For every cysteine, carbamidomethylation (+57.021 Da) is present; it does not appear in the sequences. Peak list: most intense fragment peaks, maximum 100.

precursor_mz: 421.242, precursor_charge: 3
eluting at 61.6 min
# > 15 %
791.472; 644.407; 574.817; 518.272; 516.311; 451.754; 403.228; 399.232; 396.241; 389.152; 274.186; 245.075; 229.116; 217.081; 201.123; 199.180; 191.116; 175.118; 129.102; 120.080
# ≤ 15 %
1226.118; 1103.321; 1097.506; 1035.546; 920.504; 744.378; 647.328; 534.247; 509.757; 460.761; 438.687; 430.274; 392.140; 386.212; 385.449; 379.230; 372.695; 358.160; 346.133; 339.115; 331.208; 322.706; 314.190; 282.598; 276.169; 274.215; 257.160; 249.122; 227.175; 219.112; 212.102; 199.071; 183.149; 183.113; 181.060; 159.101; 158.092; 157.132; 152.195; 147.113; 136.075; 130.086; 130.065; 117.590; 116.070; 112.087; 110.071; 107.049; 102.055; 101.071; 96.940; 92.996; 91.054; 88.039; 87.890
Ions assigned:
88.039  Imm-D
102.055  Imm-E
112.087  Imm-R-NH3
120.080  Imm-F
158.092  y1-NH3
175.118  y1
199.180  a2
201.123  internal LD-CO
217.081  internal DE-CO
227.175  b2
229.116  internal LD
245.075  internal DE
257.160  y2-NH3
274.186  y2
276.169  internal FK
314.190  y5-NH3(2+)
322.706  y5(2+)
358.160  internal LDE
392.140  internal DEF
396.241  y6(2+)
403.228  y3
451.754  y7-H2O(2+)
460.761  y7(2+)
509.757  y8-NH3(2+)
516.311  y4
518.272  y8(2+)
574.817  y9(2+)
644.407  y5
791.472  y6
1035.546  y8
Shortlist:
- LLDEFKIEVR (0.99)
Molecular formula: C58H96N14O17
Monoisotopic mass: 1260.7078 Da
Intensity explained: 63%
Bonds covered: 9 of 9
Protein match: Gamma-glutamyl phosphate reductase (proA, A0A0K2GAX5)
Taxon: Nitrospira moscoviensis
Precursor neutral mass: 1260.704 Da
Order not fixed by the main ion series: none

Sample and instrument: The sample was taken from Nitrospira moscoviensis. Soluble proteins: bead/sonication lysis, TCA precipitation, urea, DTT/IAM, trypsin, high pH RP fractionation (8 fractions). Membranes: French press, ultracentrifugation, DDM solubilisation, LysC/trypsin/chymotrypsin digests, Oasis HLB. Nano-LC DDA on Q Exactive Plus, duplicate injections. Sample details: run type: fraction series; strain: M-1; genome: NZ_CP011801.1; material: cells; medium: NOB mineral salts medium with nitrite; setting: membrane bioreactor, steady state; extract: soluble protein fraction, high pH reversed-phase fractionated; fraction: high pH fraction 6. The proteins had been digested by trypsin.